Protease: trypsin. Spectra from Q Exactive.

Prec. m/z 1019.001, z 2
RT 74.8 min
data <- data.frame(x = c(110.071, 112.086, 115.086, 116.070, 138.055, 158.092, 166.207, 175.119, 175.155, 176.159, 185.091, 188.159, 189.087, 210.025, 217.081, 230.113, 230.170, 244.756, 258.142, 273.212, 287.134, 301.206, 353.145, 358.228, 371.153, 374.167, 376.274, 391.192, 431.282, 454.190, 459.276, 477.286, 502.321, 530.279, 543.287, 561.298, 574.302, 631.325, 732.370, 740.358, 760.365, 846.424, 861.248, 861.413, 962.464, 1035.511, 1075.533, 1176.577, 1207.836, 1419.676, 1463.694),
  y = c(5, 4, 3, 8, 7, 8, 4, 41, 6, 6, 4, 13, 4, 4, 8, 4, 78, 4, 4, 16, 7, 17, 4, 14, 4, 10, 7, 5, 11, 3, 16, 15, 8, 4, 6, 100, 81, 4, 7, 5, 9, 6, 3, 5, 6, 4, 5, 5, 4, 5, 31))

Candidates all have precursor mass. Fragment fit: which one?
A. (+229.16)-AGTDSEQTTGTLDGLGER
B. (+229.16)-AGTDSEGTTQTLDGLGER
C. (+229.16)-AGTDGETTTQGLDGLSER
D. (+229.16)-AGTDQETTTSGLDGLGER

(+229.16)-AGTDGETTTQGLDGLSER, candidate C. How many b and y ions does each candidate match? 6 for A, 6 for B, 15 for C and 6 for D.

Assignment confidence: confident
Annotation: 112.09 is immonium R-NH3, 158.09 is y1-NH3, 175.12 is y1, 189.09 is internal TD-CO, 217.08 is internal TD, 230.11 is internal TQ, 230.17 is tag ion, 258.14 is internal GLS, 273.21 is a1, 287.13 is y2-NH3, 301.21 is b1, 358.23 is b2, 374.17 is y3-NH3, 391.19 is y3, 431.28 is a3, 459.28 is b3, 543.29 is y5-H2O, 561.30 is y5, 574.30 is b4, 631.33 is b5, 732.37 is a6, 760.37 is b6, 846.42 is y8, 861.41 is b7, 962.46 is b8, 1075.53 is y10, 1176.58 is y11, 1463.69 is y14